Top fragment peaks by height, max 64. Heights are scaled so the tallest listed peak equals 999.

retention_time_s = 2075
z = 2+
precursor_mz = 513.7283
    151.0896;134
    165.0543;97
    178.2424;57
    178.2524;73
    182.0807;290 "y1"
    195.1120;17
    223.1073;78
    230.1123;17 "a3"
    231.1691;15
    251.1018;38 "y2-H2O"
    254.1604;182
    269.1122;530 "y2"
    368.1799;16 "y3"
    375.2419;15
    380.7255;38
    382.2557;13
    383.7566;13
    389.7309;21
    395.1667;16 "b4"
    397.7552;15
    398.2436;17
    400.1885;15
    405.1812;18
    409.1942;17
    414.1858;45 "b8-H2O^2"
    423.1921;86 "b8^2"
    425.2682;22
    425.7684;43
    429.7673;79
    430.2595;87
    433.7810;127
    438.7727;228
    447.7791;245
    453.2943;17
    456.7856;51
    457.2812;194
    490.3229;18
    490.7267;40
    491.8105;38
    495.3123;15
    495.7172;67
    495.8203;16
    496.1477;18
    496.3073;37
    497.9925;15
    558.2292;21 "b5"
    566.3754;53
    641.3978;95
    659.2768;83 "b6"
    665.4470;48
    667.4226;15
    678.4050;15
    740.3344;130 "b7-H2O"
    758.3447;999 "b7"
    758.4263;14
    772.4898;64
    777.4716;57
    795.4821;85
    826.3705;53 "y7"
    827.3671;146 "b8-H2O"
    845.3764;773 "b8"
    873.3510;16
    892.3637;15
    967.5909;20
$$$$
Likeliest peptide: AEGHYTVSY
P(correct): 99%
Modified residues: none | Precursor mass error: -3.3 ppm | Cleavages seen: 6 of 8 | Organism: Homo sapiens | Neutral mass: 1025.442 Da | Order not fixed by the main ion series: A1-E2, G3-H4

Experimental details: This sample is of Homo sapiens origin. The sample: material: CD34-enriched hematopoietic progenitor cells from mobilized blood; clinical group: benign (no hematological malignancy); extract: HLA class I peptides (W6/32 immunoaffinity); method: nano-LC-MS/MS, Orbitrap Fusion Lumos, CID, positive. Digestion: none; peptides measured without protease treatment. Fragmented by CID.